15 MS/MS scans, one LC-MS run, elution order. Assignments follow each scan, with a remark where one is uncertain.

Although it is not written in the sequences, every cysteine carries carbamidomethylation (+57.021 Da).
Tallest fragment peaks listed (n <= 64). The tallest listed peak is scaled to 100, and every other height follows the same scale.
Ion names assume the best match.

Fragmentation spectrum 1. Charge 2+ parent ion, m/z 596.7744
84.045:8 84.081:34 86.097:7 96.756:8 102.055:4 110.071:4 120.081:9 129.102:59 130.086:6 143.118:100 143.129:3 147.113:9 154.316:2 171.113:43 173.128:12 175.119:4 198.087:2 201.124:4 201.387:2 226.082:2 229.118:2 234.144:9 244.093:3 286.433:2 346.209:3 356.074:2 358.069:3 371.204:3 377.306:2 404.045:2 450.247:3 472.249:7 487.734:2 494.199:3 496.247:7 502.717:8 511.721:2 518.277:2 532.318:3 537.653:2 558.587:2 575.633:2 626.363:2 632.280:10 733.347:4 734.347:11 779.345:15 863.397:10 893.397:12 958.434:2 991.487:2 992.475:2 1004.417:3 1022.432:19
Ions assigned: y1 +K at 147.11, y2 +S at 234.14, y3 +H at 371.20, y4 +T at 472.25, y5 +C at 632.28, y6 +F at 779.35, y7 +N at 893.40, y8 +E at 1022.43, y8^2 at 511.72, b2 +AV at 171.11, y1-18 at 129.10, y1-17 at 130.09, y8-18 at 1004.42, y8-18^2 at 502.72, a2 at 143.12, internal-VE-28 at 201.12, internal-EN-18 at 226.08, internal-VE at 229.12, internal-EN at 244.09, Imm-E-18 at 84.05, Imm-K-17 at 84.08, Imm-E at 102.06, Imm-H at 110.07, Imm-F at 120.08
Leading candidate: AVENFCTHSK
Match confidence: firm
Competing matches: none
PTMs: only the fixed ones; Chemical formula: C50H77N15O17S; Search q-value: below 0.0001; Source protein: peptidylprolyl isomerase (TRIADDRAFT_50446, B3S1E9); Position in protein: 481-490; Order not shown by the fragments: A1-V2

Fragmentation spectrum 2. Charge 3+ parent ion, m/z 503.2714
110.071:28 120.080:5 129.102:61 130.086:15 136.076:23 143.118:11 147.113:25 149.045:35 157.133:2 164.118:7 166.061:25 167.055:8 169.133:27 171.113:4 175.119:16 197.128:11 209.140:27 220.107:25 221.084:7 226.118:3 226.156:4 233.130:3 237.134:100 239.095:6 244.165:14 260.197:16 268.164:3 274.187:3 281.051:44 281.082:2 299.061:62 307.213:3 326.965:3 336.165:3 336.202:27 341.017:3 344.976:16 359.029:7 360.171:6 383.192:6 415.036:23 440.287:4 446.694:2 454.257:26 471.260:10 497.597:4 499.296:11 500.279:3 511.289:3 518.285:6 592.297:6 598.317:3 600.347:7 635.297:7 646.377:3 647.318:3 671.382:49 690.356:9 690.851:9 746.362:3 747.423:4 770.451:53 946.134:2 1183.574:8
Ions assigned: y1 +K at 147.11, y2 +L at 260.20, y4 +EE at 518.29, y5 +K at 646.38, y6 +T at 747.42, y10 at 1183.57, y10^2 at 592.30, y12^2 +PV at 690.36, b2 +KP at 226.16, b5 +VAD at 511.29, b6 +S at 598.32, y1-18 at 129.10, y1-17 at 130.09, b3-18 at 307.21, p-17^3 at 497.60, Imm-Y at 136.08, y12^2 isotope at 690.85
Leading candidate: KPVADSYTKEELK
Match confidence: good
Competing matches: none
PTMs: none; Chemical formula: C67H110N16O23; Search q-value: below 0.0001; Source protein: Uncharacterized protein (TRIADDRAFT_55573, B3RV94); Position in protein: 66-78; Order not shown by the fragments: A4-D5

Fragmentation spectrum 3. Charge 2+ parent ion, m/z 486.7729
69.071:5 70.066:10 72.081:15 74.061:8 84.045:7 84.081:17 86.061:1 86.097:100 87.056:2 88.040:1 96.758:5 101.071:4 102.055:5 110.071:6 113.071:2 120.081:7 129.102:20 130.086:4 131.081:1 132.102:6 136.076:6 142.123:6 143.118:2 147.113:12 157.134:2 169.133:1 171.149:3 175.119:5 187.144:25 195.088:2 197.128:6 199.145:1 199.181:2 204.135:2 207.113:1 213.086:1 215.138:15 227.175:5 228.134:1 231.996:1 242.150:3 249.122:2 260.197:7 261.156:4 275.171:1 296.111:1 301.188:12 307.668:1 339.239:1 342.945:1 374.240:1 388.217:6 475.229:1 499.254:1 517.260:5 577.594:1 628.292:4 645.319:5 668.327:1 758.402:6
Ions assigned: y1 +K at 147.11, y2 +G at 204.14, y3 +P at 301.19, y4 +S at 388.22, y5 +E at 517.26, y6 +Q at 645.32, y7 +I at 758.40, b2 +IT at 215.14, y1-18 at 129.10, y1-17 at 130.09, y5-18 at 499.25, y6-17 at 628.29, b2-18 at 197.13, a2 at 187.14, internal-IQ at 242.15, Imm-P at 70.07, Imm-T at 74.06, Imm-E-18 at 84.05, Imm-K-17 at 84.08, Imm-L/I at 86.10, Imm-Q at 101.07, Imm-E at 102.06
Leading candidate: ITIQESPGK
Match confidence: firm
Competing matches: none
PTMs: none; Chemical formula: C42H73N11O15; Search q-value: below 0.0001; Source protein: DNA replication licensing factor MCM2 (TRIADDRAFT_63837, B3RUX5); Position in protein: 378-386; Order not shown by the fragments: I1-T2

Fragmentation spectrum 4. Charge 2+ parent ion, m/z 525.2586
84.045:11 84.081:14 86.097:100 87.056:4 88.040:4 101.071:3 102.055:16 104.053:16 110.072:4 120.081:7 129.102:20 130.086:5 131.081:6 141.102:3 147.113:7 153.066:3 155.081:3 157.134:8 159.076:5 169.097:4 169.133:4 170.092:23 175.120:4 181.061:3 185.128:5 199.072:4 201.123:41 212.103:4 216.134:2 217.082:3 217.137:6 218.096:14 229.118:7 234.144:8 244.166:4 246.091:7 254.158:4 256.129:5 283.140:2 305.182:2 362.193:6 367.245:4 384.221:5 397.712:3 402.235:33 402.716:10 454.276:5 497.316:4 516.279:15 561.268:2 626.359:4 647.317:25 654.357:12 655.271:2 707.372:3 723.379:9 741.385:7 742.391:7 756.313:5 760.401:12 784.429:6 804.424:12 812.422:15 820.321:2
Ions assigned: y1 +K at 147.11, y2 +P at 244.17, y7 at 707.37, y8 +P at 804.42, y8^2 at 402.72, b2 +NM at 246.09, y1-18 at 129.10, y1-17 at 130.09, a1 at 87.06, a2 at 218.10, Imm-K-17 at 84.08, Imm-M at 104.05, Imm-F at 120.08
Leading candidate: NMPGFSTAPK
Match confidence: good
Competing matches: none
PTMs: none; Chemical formula: C46H72N12O14S; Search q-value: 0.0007; Source protein: Isovaleryl-CoA dehydrogenase, mitochondrial (TRIADDRAFT_27663, B3S1J5); Position in protein: 229-238; Order not shown by the fragments: N1-M2, G4-A8
Apparently also in the isolation window: RPISAESAIMNPASK/3 at m/z 524.61, with y2 at 234.14, b2 at 254.16, y3 at 305.18, b3 at 367.25, y4 at 402.24, b4 at 454.28, y5 at 516.28, y6 at 647.32, b6 at 654.36, b7 at 741.39, y7 at 760.40, b8 at 812.42

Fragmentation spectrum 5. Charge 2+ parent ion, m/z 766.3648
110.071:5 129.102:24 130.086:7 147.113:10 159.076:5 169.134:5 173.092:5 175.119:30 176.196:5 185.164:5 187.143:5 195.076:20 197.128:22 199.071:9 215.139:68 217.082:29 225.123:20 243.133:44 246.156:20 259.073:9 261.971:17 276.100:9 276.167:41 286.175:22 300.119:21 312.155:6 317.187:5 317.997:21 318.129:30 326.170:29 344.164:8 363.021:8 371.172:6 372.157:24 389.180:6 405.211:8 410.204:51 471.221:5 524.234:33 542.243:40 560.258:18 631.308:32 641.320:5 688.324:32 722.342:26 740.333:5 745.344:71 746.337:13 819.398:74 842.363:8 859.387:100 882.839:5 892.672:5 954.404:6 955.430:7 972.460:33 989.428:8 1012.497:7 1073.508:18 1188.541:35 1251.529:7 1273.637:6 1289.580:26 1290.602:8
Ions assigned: y1 +R at 175.12, y2 +T at 276.17, y3 +E at 405.21, y5 +PE at 631.31, y6 +G at 688.32, y7 +G at 745.34, y8 +N at 859.39, y9 +L at 972.46, y10 +T at 1073.51, y11 +D at 1188.54, y12 +T at 1289.58, b2 +EL at 243.13, b5 +TDT at 560.26, y8-17 at 842.36, y9-17 at 955.43, b2-18 at 225.12, b3-18 at 326.17, b5-18 at 542.24, a2 at 215.14, internal-TD-18 at 199.07, internal-TD at 217.08, internal-TDT-18 at 300.12, internal-TDT at 318.13
Leading candidate: ELTDTLNGGPEETR
Match confidence: firm
Competing matches: none
PTMs: none; Chemical formula: C62H102N18O27; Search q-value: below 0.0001; Source protein: Acyl-coenzyme A oxidase (TRIADDRAFT_64114, B3S2B5); Position in protein: 18-31; Order not shown by the fragments: E1-L2, P10-E11

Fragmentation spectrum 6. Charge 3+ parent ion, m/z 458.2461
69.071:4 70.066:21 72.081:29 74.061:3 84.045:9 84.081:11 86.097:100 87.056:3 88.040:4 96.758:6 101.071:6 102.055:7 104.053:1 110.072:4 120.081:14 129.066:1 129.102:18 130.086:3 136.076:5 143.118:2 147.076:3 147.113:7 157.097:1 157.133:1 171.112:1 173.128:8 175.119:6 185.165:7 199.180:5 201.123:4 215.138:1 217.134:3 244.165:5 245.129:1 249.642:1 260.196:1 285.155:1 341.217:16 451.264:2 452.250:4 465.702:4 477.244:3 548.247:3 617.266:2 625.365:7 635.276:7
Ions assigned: y1 +K at 147.11, y1^2 at 74.06, y2 +P at 244.17, y3 +P at 341.22, y3^2 at 171.11, y6 +GVQ at 625.37, b4 at 548.25, b5 +S at 635.28, y1-18 at 129.10, y1-17 at 130.09, y4-18 at 451.26, b5-18 at 617.27, a1 at 88.04, internal-GV at 157.10, internal-SI-28 at 173.13, internal-SI at 201.12, internal-GVQ at 285.16, Imm-P at 70.07, Imm-V at 72.08, Imm-E-18 at 84.05, Imm-K-17 at 84.08, Imm-L/I at 86.10, Imm-Q at 101.07, Imm-E at 102.06, Imm-F at 120.08
Leading candidate: DRFESIGVQPPK
Match confidence: firm
Competing matches: none
PTMs: none; Chemical formula: C61H97N17O19; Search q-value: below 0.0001; Source protein: AAA+ ATPase domain-containing protein (TRIADDRAFT_49668, B3RLD8); Position in protein: 175-186; Order not shown by the fragments: D1-E4, G7-Q9

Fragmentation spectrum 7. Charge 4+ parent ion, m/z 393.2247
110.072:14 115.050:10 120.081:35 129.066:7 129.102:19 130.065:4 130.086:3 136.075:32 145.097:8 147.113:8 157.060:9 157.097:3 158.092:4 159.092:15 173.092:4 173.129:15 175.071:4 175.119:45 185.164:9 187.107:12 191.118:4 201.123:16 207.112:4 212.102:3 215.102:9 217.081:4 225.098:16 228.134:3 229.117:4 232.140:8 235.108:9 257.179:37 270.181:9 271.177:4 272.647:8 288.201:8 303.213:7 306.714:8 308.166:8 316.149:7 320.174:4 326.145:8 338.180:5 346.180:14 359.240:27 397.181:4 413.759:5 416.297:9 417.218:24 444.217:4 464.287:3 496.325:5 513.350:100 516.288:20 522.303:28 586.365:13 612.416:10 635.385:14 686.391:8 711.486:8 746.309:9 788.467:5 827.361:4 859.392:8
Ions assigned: y1 +R at 175.12, y2 +K at 303.21, y3 +L at 416.30, y4 +P at 513.35, y4^2 at 257.18, y5 +V at 612.42, y5^2 at 306.71, y6 +V at 711.49, y7^2 +D at 413.76, y8^2 +T at 464.29, b2 +LS at 201.12, b3 +H at 338.18, b8 at 859.39, y1-17 at 158.09, y4-17 at 496.33, b3-18 at 320.17, a2 at 173.13, internal-AT-28 at 145.10, internal-AT at 173.09, internal-DV-28 at 187.11, internal-SF-28 at 207.11, internal-DV at 215.10, internal-TD at 217.08, internal-SH at 225.10, internal-SF at 235.11, internal-TDV at 316.15, Imm-H at 110.07, Imm-F at 120.08
Leading candidate: LSHSFATDVVPLKR
Match confidence: firm
Competing matches: none
PTMs: none; Chemical formula: C71H116N20O20; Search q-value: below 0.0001; Source protein: Ras-GAP domain-containing protein (TRIADDRAFT_37304, B3RR54); Position in protein: 52-65; Order not shown by the fragments: L1-S2, S4-A6

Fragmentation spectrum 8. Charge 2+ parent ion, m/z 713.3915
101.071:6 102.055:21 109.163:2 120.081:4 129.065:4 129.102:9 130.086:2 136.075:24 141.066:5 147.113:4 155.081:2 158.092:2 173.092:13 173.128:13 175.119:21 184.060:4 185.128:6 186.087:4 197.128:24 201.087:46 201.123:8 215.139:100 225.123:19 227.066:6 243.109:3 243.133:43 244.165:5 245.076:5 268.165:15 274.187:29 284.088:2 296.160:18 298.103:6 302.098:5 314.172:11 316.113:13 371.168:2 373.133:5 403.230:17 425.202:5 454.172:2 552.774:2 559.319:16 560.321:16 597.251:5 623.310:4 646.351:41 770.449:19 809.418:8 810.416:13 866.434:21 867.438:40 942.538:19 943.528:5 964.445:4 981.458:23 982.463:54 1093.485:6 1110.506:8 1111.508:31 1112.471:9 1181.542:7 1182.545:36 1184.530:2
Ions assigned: y1 +R at 175.12, y2 +V at 274.19, y5 +SAQ at 560.32, y7 +PI at 770.45, y9 +TA at 942.54, b2 +AN at 186.09, b4 +QG at 371.17, a2 at 158.09, Imm-Q at 101.07
Leading candidate: ANQGITAPISAQVR
Match confidence: good
Competing matches: none
PTMs: none; Chemical formula: C60H104N20O20; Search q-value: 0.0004; Source protein: RNA-binding protein 5 (TRIADDRAFT_55476, B3RUZ9); Position in protein: 690-703; Order not shown by the fragments: A1-N2, Q3-G4, T6-A7, P8-I9, S10-Q12
Apparently also in the isolation window: ELAEDGYSGVEVR/2 at m/z 712.34, with b2 at 243.13, b3 at 314.17, y3 at 403.23, y5 at 559.32, y6 at 646.35, y7 at 809.42, y8 at 866.43, y9 at 981.46, y10 at 1110.51, y11 at 1181.54

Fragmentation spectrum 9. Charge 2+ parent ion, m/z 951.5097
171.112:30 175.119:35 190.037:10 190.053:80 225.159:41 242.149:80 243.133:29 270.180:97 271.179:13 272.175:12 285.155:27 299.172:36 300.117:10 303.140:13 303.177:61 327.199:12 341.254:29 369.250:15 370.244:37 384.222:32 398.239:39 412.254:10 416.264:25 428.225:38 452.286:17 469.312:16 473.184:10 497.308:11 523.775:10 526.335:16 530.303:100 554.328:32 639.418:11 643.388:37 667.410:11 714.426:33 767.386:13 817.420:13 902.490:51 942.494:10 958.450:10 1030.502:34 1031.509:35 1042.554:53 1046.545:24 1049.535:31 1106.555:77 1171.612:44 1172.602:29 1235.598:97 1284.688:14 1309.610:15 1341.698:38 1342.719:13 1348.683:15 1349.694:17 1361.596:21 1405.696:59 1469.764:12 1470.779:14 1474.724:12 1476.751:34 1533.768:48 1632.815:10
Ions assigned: y1 +R at 175.12, y2 +Q at 303.18, y3 +I at 416.26, y4 +N at 530.30, y5 +I at 643.39, y6 +A at 714.43, y8 +ST at 902.49, y9 +M(+15.99) at 1049.54, y10 +G at 1106.56, y11 +E at 1235.60, y12 +I at 1348.68, y13 +G at 1405.70, y14 +A at 1476.75, y15 +G at 1533.77, y15^2 at 767.39, y16 +V at 1632.82, b2 +IG at 171.11, b3 +V at 270.18, b4 +V at 369.25, b6 +GA at 497.31, b7 +G at 554.33, b8 +I at 667.41, y10-64 at 1042.55, y12-64 at 1284.69, y15-64 at 1469.76, a4 at 341.25, a6 at 469.31, a7 at 526.34, a8 at 639.42, p-18^2 at 942.49, internal-IQ at 242.15, internal-IE at 243.13, internal-VGAG at 285.16, internal-AIN at 299.17, internal-VVGA at 327.20, internal-AINI at 412.25, y12 isotope at 1349.69, y15-64 isotope at 1470.78
Leading candidate: IGVVGAGIEGM(+15.99)STAINIQR
Match confidence: firm
Competing matches: none
PTMs: oxidation on M11; Chemical formula: C80H140N24O27S; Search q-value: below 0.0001; Source protein: FAD dependent oxidoreductase domain-containing protein (TRIADDRAFT_64116, B3S2T6); Position in protein: 26-44; Order not shown by the fragments: I1-G2, S12-T13

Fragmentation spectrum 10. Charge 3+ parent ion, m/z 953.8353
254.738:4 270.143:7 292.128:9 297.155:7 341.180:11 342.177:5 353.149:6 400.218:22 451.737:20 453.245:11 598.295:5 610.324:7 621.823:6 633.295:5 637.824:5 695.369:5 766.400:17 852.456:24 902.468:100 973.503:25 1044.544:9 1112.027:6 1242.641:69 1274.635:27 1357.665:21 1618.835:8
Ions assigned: y9 at 902.47, y9^2 at 451.74, y10 +A at 973.50, y11 +A at 1044.54, y13 +PT at 1242.64, y13^2 at 621.82, y14 +D at 1357.67, b4 at 400.22, b9 at 852.46, b14^2 at 610.32, internal-PTA at 270.14, internal-PAQ at 297.16, internal-PTAA at 341.18, internal-PAQGV at 453.25
Leading candidate: DGKVPAQGVPAAAGLGIDPTAAPGSGSQITR
Match confidence: good
Competing matches: none
PTMs: none; Chemical formula: C122H203N37O42; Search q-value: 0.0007; Source protein: Splicing factor U2AF subunit (TRIADDRAFT_21652, B3RQ51); Position in protein: 121-151; Order not shown by the fragments: D1-V4, P5-V9, P10-G14, L15-I17, P19-T20, P23-R31

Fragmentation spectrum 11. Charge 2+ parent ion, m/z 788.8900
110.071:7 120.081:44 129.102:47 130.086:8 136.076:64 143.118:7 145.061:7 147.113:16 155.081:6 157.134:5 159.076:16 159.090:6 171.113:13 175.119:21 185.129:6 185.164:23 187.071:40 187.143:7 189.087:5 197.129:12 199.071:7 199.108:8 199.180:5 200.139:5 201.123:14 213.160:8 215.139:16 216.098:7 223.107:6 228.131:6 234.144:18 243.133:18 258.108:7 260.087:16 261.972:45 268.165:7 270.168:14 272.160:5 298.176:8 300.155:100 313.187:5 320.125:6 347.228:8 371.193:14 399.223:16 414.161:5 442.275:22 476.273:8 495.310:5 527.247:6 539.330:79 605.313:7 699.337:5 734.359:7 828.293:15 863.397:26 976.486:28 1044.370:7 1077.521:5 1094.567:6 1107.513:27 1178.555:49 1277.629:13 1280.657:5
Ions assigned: y1 +K at 147.11, y2 +S at 234.14, y3 +L at 347.23, y4 +E at 476.27, y5 +E at 605.31, y6 +E at 734.36, y7 +E at 863.40, y8 +L at 976.49, y9 +M at 1107.51, y10 +A at 1178.56, y11 +V at 1277.63, b2 +GE at 187.07, b3 +L at 300.16, b4 +V at 399.22, y1-18 at 129.10, y1-17 at 130.09, a2 at 159.08, a3 at 272.16
Leading candidate: GELVAMLEEEELSK
Match confidence: firm
Competing matches: none
PTMs: none; Chemical formula: C67H113N15O26S; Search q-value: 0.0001; Source protein: ADP-ribosylation factor-like protein 1 (TRIADDRAFT_51633, B3RK59); Position in protein: 105-118; Order not shown by the fragments: G1-E2

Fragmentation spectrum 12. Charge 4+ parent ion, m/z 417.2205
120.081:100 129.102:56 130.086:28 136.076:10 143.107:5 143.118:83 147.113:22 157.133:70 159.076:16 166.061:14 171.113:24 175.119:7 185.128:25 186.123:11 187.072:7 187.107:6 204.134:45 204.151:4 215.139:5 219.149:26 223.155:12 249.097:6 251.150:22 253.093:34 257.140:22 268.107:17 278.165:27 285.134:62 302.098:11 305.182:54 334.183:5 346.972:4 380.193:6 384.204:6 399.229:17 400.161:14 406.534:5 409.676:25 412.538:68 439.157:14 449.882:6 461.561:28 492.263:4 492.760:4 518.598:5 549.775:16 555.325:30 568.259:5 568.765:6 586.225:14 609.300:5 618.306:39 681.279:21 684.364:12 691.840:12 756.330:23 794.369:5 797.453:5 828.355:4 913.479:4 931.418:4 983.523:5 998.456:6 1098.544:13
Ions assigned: y1 +K at 147.11, y2 +G at 204.13, y3 +T at 305.18, y5 +HL at 555.33, y5^2 at 278.17, y6 +E at 684.36, y7 +L at 797.45, y7^2 at 399.23, y9 +AD at 983.52, y9^2 at 492.26, y10 +D at 1098.54, y10^2 at 549.78, y11^2 +H at 618.31, y11^3 at 412.54, y12^2 +F at 691.84, y12^3 at 461.56, b2 +LA at 185.13, y1-18 at 129.10, y1-17 at 130.09, y2-18 at 186.12, y2-17 at 187.11, y11-18^2 at 609.30, a2 at 157.13, internal-AV-28 at 143.12, internal-TG at 159.08, internal-AV at 171.11, internal-DA at 187.07, internal-LT at 215.14, internal-HL-28 at 223.16, internal-HL at 251.15, internal-HD at 253.09, internal-FH-28 at 257.14, internal-FH at 285.13, internal-DAD at 302.10, internal-LEH at 380.19, internal-VFH at 384.20, internal-FHD at 400.16, internal-HDAD at 439.16, Imm-F at 120.08, y9^2 isotope at 492.76
Leading candidate: LAVFHDADLEHLTGK
Match confidence: firm
Competing matches: none
PTMs: none; Chemical formula: C75H116N20O23; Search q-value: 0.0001; Source protein: GP-PDE domain-containing protein (TRIADDRAFT_56748, B3RWH2); Position in protein: 432-446; Order not shown by the fragments: L1-A2, A7-D8, H11-L12

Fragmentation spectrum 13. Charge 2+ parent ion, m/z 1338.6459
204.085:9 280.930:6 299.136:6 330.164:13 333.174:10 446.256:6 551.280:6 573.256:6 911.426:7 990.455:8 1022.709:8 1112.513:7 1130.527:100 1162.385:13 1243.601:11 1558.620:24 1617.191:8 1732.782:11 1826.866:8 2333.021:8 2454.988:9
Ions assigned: y3 +GEK at 333.17, y4 +I at 446.26, y11 at 1130.53, y12 +L at 1243.60, b3 +SIE at 330.16, y11-18 at 1112.51
Leading candidate: SIEVCALTADLEMLPGGDQTEIGEK
Match confidence: tentative
Competing matches: none

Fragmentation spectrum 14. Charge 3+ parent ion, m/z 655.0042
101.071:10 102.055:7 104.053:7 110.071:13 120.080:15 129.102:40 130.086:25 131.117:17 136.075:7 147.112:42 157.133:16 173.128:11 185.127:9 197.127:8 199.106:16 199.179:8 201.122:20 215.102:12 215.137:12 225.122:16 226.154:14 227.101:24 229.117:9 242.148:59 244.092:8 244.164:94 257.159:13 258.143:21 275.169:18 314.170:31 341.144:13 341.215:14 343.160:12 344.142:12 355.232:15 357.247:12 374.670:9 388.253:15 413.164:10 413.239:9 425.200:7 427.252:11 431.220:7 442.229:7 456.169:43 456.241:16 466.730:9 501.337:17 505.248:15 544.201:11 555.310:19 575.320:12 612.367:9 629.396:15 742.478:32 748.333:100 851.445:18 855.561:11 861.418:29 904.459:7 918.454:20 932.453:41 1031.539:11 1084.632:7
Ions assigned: y1 +K at 147.11, y2 +P at 244.16, y3 +I at 357.25, y5 +SM at 575.32, y8 +DDI at 918.45, y9 +L at 1031.54, b5 at 505.25, b8 +AGD at 748.33, b8^2 at 374.67, b9 +I at 861.42, b10 +A at 932.45, b10^2 at 466.73, y1-18 at 129.10, y1-17 at 130.09, y2-18 at 226.15, a10 at 904.46, internal-AGD at 244.09, internal-LDD at 344.14, internal-DIAL at 413.24, Imm-M at 104.05, Imm-F at 120.08
Leading candidate: RGSGFAGDIALDDISMIPK
Match confidence: firm
Competing matches: none
PTMs: none; Chemical formula: C85H139N23O28S; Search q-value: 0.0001; Source protein: MAM domain-containing protein (TRIADDRAFT_64188, B3S5U0); Position in protein: 156-174; Order not shown by the fragments: R1-F5, A6-D8, D12-I14, S15-M16

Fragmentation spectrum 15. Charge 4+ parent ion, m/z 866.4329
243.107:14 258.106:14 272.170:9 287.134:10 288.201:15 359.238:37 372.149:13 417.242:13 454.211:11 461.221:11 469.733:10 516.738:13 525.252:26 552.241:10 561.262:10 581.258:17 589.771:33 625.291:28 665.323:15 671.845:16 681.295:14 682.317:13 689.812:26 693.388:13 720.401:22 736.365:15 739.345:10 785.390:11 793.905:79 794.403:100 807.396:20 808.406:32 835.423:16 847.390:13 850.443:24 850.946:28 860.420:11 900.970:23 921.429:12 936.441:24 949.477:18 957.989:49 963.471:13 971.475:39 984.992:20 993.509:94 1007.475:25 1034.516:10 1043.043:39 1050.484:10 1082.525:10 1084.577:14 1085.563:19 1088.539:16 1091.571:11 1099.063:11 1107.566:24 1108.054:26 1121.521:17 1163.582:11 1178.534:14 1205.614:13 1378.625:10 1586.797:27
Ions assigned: y2 +LR at 288.20, y3 +A at 359.24, y6 +FVD at 720.40, y7 +D at 835.42, y9 +KQ at 1091.57, y10 +N at 1205.61, y11^2 +H at 671.85, y13 +PF at 1586.80, y13^2 at 793.91, y14^2 +L at 850.44, y15^2 +T at 900.97, y16^2 +N at 957.99, y17^2 +A at 993.51, y18^2 +V at 1043.04, y19^2 +E at 1107.57, b9 at 936.44, b10 +A at 1007.48, b11 +N at 1121.52, b11^2 at 561.26, b12^2 +Q at 625.29, b13 +E at 1378.63, b13^2 at 689.81, b14^2 +V at 739.35, y12-18^2 at 736.37, y13-17^2 at 785.39, y16-17^2 at 949.48, y17-17^2 at 984.99, y18-17^2 at 1034.52, y19-17^2 at 1099.06, b8-18 at 847.39, b13-17^2 at 681.30, internal-NQ at 243.11, internal-QE at 258.11, internal-ANT at 287.13, internal-NQE at 372.15, internal-PSEHT at 552.24, internal-PSEHTI at 665.32, y13^2 isotope at 794.40, y14^2 isotope at 850.95
Leading candidate: AEPSEHTIAANQEVANTLPFHNKQDFVDALR
Match confidence: firm
Competing matches: none
PTMs: none; Chemical formula: C151H232N44O50; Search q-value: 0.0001; Source protein: Metallo-beta-lactamase domain-containing protein (TRIADDRAFT_37642, B3RTI2); Position in protein: 4-34; Order not shown by the fragments: A1-A9, P19-F20, K23-Q24, F26-D28, L30-R31

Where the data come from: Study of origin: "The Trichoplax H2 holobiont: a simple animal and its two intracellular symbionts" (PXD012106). The sample comes from Trichoplax sp. H2. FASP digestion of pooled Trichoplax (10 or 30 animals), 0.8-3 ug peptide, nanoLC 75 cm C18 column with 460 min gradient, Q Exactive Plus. Experimental condition: material: whole animals. The protease here was trypsin. Tandem mass spectra were obtained by HCD.